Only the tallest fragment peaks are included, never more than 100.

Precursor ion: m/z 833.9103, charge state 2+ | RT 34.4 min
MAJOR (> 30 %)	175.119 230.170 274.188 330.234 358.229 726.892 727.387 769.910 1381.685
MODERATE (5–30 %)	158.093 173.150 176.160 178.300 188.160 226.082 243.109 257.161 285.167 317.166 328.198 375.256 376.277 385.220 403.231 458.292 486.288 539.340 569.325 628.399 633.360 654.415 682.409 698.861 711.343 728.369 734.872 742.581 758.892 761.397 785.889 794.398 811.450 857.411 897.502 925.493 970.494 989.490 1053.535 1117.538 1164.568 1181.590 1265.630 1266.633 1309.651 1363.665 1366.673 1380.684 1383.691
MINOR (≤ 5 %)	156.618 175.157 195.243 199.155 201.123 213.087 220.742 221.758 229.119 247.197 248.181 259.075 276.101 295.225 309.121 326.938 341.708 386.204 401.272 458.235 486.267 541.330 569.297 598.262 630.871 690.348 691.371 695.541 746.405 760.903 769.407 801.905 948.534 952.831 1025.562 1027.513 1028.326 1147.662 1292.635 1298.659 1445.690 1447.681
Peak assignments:
  175.119 y1
  274.188 y2
  403.231 y3
  358.229 b1
  486.288 b2
  746.405 b4
  989.490 b6
  158.093 y1-NH3
  257.161 y2-NH3
  385.220 y3-H2O
  386.204 y3-NH3
  486.267 y4-CH4SO
  728.369 y6-CH4SO
  857.411 y7-CH4SO
  970.494 y8-CH4SO
  1117.538 y9-CH4SO
  569.325 b3-CH4SO
  682.409 b4-CH4SO
  811.450 b5-CH4SO
  925.493 b6-CH4SO
  330.234 a1
  458.292 a2
  801.905 p-CH4SO++
  230.170 whole tag
Interpretation: (+229.16)-QQM(+15.99)LENQM(+15.99)EVR, probability 99%
Theoretical neutral mass: 1665.8017 Da; Matched intensity: 42%; Bonds covered: 7 of 10; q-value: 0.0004; Organism: Mus musculus; Precursor neutral mass: 1665.806 Da; Residues the ladder does not order: M3-L4, E5-N6, Q7-M8

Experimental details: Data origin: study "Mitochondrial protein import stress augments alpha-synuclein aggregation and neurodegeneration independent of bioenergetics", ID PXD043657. Taxon: Mus musculus. Sample details: material: spinal cord, Triton X-100 insoluble fraction; extract: 0.5% Triton X-100 insoluble fraction. Cleaved with trypsin. The instrument in this experiment was Orbitrap Fusion Lumos.